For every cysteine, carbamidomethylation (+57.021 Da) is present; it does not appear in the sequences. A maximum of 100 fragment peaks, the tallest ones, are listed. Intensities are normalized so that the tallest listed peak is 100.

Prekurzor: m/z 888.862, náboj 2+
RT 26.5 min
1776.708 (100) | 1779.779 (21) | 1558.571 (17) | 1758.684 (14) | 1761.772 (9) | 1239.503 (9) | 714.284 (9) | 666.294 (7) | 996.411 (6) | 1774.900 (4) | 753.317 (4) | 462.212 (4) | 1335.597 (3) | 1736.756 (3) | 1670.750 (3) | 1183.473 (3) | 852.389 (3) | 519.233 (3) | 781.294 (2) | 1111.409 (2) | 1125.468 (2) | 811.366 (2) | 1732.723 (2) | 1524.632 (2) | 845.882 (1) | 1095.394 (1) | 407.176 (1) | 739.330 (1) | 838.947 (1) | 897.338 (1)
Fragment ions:
prec: 1776.708
y14: 1558.571
y11: 1239.503
y13(2+): 714.284
y5: 666.294
y8: 996.411
y6: 753.317
b8: 781.294
b11: 1111.409
y9: 1125.468
b4: 407.176
Top candidate: AFMGMGGEDQSPYCAR [fairly confident, 90%]
Molecular formula: C73H109N21O25S3; Theoretical neutral mass: 1775.7066 Da; Explained intensity: 67%; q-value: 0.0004; Order not shown by the fragments: A1-F2, D9-Q10, P12-R16

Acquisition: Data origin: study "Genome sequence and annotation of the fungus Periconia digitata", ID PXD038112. The sample comes from Periconia digitata. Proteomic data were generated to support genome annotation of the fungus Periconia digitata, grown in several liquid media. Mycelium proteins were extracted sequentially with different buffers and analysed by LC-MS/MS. Recorded for this sample: strain: Y3 (CNCM I-4278); material: mycelium. Digestion of the proteins employed trypsin. The instrument was timsTOF Pro.